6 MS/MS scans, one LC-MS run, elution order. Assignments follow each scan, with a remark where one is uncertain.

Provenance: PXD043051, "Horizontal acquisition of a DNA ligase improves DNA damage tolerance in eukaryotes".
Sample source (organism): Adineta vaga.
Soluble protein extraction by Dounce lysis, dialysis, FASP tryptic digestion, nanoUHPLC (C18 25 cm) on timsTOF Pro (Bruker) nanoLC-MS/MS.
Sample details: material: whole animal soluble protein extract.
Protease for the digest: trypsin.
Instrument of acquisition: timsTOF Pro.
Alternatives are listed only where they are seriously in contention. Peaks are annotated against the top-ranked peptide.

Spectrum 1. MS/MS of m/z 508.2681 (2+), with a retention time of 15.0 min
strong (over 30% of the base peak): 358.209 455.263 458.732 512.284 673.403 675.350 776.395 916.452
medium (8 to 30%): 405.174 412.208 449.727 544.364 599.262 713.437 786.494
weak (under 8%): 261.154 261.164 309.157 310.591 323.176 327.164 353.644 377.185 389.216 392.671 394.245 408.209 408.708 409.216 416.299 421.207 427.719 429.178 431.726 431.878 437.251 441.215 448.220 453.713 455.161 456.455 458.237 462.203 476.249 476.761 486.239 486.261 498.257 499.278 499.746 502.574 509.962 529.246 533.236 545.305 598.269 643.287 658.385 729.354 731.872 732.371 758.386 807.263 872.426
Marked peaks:
y3	261.154
int GPPG	309.157
b4-H2O	323.176
y4	358.209
int GT(-18.01)TY	405.174
y10-H2O²⁺	449.727
y5	455.263
y10²⁺	458.732
b5-H2O	486.239
precursor-NH3²⁺	499.746
y6	512.284
y7	675.350
y8-H2O	758.386
y8	776.395
y10	916.452
Putative IDs:
#1 VGT(-18.01)TYGPPGGK, probability 85%
Order not shown by the fragments: G2-T3, G9-K11

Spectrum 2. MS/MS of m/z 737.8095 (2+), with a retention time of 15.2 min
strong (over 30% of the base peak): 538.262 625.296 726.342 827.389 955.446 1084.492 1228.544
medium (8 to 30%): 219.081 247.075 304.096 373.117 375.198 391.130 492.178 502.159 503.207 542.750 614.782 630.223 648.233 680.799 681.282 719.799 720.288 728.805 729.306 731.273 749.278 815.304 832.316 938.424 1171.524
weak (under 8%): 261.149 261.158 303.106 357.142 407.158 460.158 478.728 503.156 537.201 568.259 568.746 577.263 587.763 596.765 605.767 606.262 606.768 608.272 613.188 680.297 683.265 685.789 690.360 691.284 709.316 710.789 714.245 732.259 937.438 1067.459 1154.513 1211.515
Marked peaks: nothing assigned
Putative IDs: unassigned

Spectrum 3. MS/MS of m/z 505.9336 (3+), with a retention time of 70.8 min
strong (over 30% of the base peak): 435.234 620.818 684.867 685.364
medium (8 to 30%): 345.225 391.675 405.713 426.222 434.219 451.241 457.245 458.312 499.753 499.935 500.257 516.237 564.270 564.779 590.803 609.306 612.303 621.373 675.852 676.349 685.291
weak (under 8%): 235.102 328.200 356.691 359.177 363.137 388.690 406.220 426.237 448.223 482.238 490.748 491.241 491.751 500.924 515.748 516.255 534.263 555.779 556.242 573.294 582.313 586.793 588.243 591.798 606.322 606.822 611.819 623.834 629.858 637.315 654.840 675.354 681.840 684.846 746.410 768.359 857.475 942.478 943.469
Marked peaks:
y3-NH3	328.200
y3	345.225
b6²⁺	391.675
b7²⁺	448.223
y4	458.312
y8-H2O²⁺	490.748
y8-NH3²⁺	491.241
y8²⁺	499.753
precursor-H2O³⁺	499.935
precursor-NH3³⁺	500.257
y9²⁺	564.270
y10-H2O²⁺	611.819
y10-NH3²⁺	612.303
y10²⁺	620.818
y5	621.373
y11-H2O²⁺	675.852
y11-NH3²⁺	676.349
y11²⁺	684.867
b5	685.291
y11²⁺ M+1	685.364
Putative IDs:
#1 FKLEEPIYLLGR plus a calcium ion in place of two protons (+37.947 Da), site not determined, probability 90%

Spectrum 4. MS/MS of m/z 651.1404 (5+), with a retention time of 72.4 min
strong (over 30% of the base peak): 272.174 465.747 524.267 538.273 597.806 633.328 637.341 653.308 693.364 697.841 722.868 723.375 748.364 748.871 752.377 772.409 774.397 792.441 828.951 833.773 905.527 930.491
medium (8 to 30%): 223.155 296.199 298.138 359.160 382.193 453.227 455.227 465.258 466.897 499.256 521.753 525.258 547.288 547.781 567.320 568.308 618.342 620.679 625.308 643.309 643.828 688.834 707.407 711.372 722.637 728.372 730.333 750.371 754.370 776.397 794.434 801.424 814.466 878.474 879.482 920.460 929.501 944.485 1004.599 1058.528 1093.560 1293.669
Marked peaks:
a2	223.155
y2	272.174
b3	382.193
b4	453.227
y8²⁺	465.747
y13³⁺	499.256
b5	524.267
y4	538.273
y9²⁺	547.288
y10²⁺	597.806
y11²⁺	633.328
y5	637.341
b6	653.308
y12-H2O²⁺	688.834
int PNLRPD	693.364
y12²⁺	697.841
b13²⁺	722.868
b13²⁺ M+1	723.375
y13²⁺	748.364
y13²⁺ M+1	748.871
b7	752.377
b14²⁺	772.409
y6	774.397
y21³⁺	801.424
b15²⁺	828.951
y22³⁺	833.773
b16²⁺	878.474
y8	930.491
b10-H2O	1058.528
y9	1093.560
Putative IDs:
#1 HLMAAEVPNLRPDVLVTEATYGVHVHEPR selected as M+1, probability 75%

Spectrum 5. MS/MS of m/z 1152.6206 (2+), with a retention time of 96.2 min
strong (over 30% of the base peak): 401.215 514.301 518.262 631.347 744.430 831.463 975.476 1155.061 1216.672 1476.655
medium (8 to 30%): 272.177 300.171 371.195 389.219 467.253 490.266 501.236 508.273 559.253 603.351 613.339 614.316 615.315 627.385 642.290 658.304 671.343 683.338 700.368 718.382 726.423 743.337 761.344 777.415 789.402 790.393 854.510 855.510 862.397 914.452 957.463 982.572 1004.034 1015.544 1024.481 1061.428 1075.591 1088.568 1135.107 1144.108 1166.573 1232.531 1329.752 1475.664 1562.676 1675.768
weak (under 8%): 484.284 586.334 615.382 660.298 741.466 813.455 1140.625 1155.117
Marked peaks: nothing assigned
Putative IDs: not identified

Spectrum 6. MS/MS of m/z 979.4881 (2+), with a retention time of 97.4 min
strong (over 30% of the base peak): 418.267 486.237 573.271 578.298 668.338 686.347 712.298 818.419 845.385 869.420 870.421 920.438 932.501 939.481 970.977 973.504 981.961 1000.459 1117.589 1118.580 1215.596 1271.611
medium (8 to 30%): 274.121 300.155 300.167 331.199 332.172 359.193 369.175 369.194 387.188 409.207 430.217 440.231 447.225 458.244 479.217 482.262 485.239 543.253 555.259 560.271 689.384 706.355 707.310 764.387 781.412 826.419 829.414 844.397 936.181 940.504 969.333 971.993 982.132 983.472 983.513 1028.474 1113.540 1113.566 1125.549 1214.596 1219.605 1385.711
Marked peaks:
b3	300.155
int SIGT	359.193
y4	418.267
a4	458.244
b4	486.237
b5-H2O	555.259
b5	573.271
y5	578.298
b6-H2O	668.338
b6	686.347
y6	706.355
b8-H2O	826.419
y14²⁺	829.414
y7	869.420
y7 M+1	870.421
b9-H2O	939.481
y8	1000.459
y9	1113.540
y10	1214.596
y10 M+1	1215.596
y11	1271.611
Putative IDs:
#1 ADLWSIGTIMYQC(+57.02)LTGK selected as M+1, probability 99%
Order not shown by the fragments: A1-L3, L14-K17